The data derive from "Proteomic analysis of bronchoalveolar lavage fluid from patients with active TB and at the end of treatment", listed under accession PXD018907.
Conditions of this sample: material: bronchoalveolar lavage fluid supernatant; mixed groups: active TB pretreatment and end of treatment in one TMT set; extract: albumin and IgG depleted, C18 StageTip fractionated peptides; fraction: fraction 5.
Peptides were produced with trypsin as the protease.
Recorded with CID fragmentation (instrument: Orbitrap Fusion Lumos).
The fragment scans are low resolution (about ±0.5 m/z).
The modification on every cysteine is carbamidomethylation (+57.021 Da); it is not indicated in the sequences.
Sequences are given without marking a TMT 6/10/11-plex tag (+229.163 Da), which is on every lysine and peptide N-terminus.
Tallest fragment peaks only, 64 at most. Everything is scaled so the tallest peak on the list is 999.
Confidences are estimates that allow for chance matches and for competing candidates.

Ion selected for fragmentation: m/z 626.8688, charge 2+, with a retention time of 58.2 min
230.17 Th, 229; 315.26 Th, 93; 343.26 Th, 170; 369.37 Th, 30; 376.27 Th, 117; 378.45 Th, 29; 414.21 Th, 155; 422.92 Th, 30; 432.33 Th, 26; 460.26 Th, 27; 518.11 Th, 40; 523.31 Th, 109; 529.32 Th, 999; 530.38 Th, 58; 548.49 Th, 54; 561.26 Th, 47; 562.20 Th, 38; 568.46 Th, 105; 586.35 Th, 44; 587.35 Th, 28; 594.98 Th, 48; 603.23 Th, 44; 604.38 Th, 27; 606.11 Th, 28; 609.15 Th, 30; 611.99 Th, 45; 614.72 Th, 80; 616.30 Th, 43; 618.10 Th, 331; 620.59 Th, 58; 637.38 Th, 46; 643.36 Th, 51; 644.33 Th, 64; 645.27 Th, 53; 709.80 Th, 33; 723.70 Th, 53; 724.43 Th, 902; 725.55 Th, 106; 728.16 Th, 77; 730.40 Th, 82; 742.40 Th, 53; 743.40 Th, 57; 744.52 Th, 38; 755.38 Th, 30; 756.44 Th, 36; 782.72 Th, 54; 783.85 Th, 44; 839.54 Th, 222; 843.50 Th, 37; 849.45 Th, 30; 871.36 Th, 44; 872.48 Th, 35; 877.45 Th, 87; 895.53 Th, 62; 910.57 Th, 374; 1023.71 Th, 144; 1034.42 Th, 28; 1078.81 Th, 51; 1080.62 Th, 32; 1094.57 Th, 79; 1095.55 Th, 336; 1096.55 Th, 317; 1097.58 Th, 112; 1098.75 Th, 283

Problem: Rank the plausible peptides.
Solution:
- LADSNFK | 99%

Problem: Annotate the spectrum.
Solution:
* 529.32 = b3
* 724.43 = y4
* 910.57 = y6
* 618.10 = prec-H2O^2
* 839.54 = y5
* 343.26 = b1
* 414.21 = b2
* 376.27 = y1
* 523.31 = y2
* 725.55 = y4 isotope
* 315.26 = a1
* 877.45 = b6
* 730.40 = b5
* 530.38 = b3 isotope
* 637.38 = y3
* 616.30 = b4
* 849.45 = a6